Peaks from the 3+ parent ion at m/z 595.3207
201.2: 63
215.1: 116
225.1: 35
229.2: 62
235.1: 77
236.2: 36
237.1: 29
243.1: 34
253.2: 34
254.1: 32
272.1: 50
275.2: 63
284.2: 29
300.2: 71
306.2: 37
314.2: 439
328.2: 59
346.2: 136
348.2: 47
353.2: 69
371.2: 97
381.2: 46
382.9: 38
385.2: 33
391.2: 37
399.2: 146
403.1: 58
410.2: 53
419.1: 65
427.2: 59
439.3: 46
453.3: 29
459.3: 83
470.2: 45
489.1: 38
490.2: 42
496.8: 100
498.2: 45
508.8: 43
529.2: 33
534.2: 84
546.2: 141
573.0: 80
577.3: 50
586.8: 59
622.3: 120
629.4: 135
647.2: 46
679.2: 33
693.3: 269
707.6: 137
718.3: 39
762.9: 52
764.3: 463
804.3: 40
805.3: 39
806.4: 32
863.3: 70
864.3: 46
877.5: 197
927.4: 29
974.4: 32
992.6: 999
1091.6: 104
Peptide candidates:
1) ELQGVLSGHGAFVQSVR (0.99)
Elemental formula: C78H126N24O24
Order taken from the database: E1-L2, G4-V5, G8-H9, G10-V13, Q14-R17
Interpreted peaks:
201.2: 63 "?"
215.1: 116 "a2"
225.1: 35 "?"
229.2: 62 "?"
235.1: 77 "?"
236.2: 36 "?"
237.1: 29 "?"
243.1: 34 "b2"
253.2: 34 "?"
254.1: 32 "?"
272.1: 50 "?"
275.2: 63 "?"
284.2: 29 "?"
300.2: 71 "?"
306.2: 37 "?"
314.2: 439 "?"
328.2: 59 "?"
346.2: 136 "?"
348.2: 47 "?"
353.2: 69 "?"
371.2: 97 "b3"
381.2: 46 "?"
382.9: 38 "?"
385.2: 33 "?"
391.2: 37 "?"
399.2: 146 "?"
403.1: 58 "?"
410.2: 53 "b4-18"
419.1: 65 "?"
427.2: 59 "?"
439.3: 46 "?"
453.3: 29 "?"
459.3: 83 "?"
470.2: 45 "?"
489.1: 38 "y4"
490.2: 42 "?"
496.8: 100 "?"
498.2: 45 "?"
508.8: 43 "?"
529.2: 33 "y10^2"
534.2: 84 "?"
546.2: 141 "?"
573.0: 80 "y11^2"
577.3: 50 "?"
586.8: 59 "?"
622.3: 120 "b6-18"
629.4: 135 "y12^2"
647.2: 46 "?"
679.2: 33 "?"
693.3: 269 "?"
707.6: 137 "y14^2"
718.3: 39 "?"
762.9: 52 "?"
764.3: 463 "?"
804.3: 40 "?"
805.3: 39 "?"
806.4: 32 "?"
863.3: 70 "y8"
864.3: 46 "y8 isotope"
877.5: 197 "?"
927.4: 29 "?"
974.4: 32 "?"
992.6: 999 "?"
1091.6: 104 "?"

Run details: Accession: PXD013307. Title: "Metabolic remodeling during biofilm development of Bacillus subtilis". The sample analysed here came from Bacillus subtilis subsp. subtilis NCIB 3610 = ATCC 6051 = DSM 10. Conditions of this sample: strain: NCIB 3610; material: pellicle biofilm cells; time: 32 h. The proteins underwent trypsin digestion. The fragments were produced by HCD. The fragment scans are low resolution (about ±0.5 m/z).